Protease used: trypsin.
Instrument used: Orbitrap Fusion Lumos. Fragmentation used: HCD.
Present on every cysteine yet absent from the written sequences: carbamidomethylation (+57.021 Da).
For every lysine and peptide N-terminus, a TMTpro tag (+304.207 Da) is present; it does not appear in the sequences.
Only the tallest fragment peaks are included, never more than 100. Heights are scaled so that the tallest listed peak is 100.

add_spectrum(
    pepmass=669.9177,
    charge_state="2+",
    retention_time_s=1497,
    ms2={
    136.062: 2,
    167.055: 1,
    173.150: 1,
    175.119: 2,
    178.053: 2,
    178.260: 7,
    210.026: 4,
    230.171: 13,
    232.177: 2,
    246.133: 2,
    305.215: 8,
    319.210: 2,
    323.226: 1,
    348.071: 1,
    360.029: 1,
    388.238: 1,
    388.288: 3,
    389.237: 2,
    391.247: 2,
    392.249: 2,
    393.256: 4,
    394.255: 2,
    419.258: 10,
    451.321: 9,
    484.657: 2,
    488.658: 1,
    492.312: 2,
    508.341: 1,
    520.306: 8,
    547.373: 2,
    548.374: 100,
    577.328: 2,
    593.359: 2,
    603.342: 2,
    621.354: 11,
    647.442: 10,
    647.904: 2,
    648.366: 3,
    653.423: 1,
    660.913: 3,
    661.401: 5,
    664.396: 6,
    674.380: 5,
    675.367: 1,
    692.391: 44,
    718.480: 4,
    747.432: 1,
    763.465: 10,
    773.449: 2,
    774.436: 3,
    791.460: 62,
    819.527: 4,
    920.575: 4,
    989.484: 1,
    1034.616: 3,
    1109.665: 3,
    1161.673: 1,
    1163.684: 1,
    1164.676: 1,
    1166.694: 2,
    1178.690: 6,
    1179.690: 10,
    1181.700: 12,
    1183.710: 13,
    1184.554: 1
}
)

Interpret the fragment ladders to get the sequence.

Precursor m/z 669.9177 at 2+ works out to 1337.821 Da neutral mass.

With water plus a proton (19.018) as the starting point, the y ladder from the C-terminus reads:
y1 451.321: +432.303 = K(+304.21)
y2 548.374: +97.053 = P
y3 647.442: +99.068 = V
y4 718.480: +71.038 = A
y5 819.527: +101.047 = T
y6 920.575: +101.048 = T
Delta mass, final y ion to intact peptide (MH+): 418.25 = N with the terminal +304.21

b ladder, starting at 1.007 for a proton, read from the N-terminus:
b1 419.258: +418.251 = N with the terminal +304.21
b2 520.306: +101.048 = T
b3 621.354: +101.048 = T
b4 692.391: +71.037 = A
b5 791.460: +99.069 = V
Between the last b ion and the whole peptide (MH+ - H2O): 529.36 = a gap, perhaps K(+304.21) + P

The peptide NTTAVPK is the match, with a theoretical mass of 1337.816 Da.

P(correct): 0.99
Peaks accounted for: y1 451.321 | y2 548.374 | y3 647.442 | y4 718.480 | y5 819.527 | y6 920.575 | b1 419.258 | b2 520.306 | b3 621.354 | b4 692.391 | b5 791.460 | b3-H2O 603.342 | b4-H2O 674.380 | b4-NH3 675.367 | b5-H2O 773.449 | b5-NH3 774.436 | a2 492.312 | a3 593.359 | a4 664.396 | a5 763.465 | precursor-H2O^2 660.913 | precursor-NH3^2 661.401 | whole tag 305.215